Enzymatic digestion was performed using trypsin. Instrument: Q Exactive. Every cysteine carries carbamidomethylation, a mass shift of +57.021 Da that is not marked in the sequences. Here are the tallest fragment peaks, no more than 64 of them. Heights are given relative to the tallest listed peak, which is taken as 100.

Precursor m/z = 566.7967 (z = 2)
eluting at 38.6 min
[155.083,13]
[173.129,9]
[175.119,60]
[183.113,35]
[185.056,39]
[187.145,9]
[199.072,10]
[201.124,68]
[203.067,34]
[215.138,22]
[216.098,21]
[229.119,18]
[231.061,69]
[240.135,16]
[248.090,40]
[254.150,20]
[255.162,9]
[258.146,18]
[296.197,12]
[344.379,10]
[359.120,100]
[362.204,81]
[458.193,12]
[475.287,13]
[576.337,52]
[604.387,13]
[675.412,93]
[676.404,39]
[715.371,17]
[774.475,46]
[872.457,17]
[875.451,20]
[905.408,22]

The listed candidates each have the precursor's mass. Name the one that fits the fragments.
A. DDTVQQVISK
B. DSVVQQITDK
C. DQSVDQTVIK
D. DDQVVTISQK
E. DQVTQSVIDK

Which one? D, DDQVVTISQK. The matched b and y ions number 1 for A, 1 for B, 0 for C, 8 for D and 0 for E.

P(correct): 99%
Explained peaks: 362.20 = y3+; 475.29 = y4+; 576.34 = y5+; 675.41 = y6+; 774.48 = y7+; 231.06 = b2+; 359.12 = b3+; 458.19 = b4+; 258.15 = y2-NH3+; 203.07 = a2+; 173.13 = int(VT-CO); 183.11 = int(VT-H2O); 187.15 = int(TI-CO); 201.12 = int(VT); 215.14 = int(TI); 216.10 = int(SQ)